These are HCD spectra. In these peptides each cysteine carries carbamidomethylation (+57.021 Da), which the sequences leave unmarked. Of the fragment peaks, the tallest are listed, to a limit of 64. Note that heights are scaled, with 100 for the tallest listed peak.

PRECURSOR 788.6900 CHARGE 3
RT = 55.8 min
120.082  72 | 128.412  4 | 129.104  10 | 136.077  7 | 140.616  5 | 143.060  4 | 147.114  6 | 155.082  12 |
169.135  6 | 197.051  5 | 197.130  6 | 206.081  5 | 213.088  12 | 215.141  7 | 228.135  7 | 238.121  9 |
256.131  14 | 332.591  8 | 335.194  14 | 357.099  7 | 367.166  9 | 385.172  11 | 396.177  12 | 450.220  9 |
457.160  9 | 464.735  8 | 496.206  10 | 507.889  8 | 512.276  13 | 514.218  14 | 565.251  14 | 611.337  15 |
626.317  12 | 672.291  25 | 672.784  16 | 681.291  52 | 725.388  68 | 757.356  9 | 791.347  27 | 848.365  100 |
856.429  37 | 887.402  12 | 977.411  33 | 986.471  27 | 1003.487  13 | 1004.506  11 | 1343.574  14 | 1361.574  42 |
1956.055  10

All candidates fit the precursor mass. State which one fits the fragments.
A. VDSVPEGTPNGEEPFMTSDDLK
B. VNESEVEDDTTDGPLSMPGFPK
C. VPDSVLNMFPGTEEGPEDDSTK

C: VPDSVLNMFPGTEEGPEDDSTK. Ion matches (b and y): 1 for A, 1 for B and 14 for C.

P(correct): 90%
Fragment annotation: 120.082 = imm F | 129.104 = y1-H2O | 147.114 = y1 | 155.082 = PG internal | 169.135 = a2 | 197.130 = b2 | 213.088 = PD internal | 228.135 = LN internal | 238.121 = PGT-H2O internal | 256.131 = PGT internal | 335.194 = y3 | 385.172 = PGTE internal | 396.177 = y7^2+ | 450.220 = y4 | 457.160 = PEDD internal | 512.276 = PDSVL internal | 514.218 = PGTEE internal | 565.251 = y5 | 611.337 = b6 | 626.317 = PDSVLN internal | 672.291 = y13-H2O^2+ | 672.784 = y13-NH3^2+ | 681.291 = y13^2+ | 725.388 = b7 | 791.347 = y7 | 848.365 = y8 | 856.429 = b8 | 977.411 = y9 | 986.471 = b9-NH3 | 1343.574 = y13-H2O | 1361.574 = y13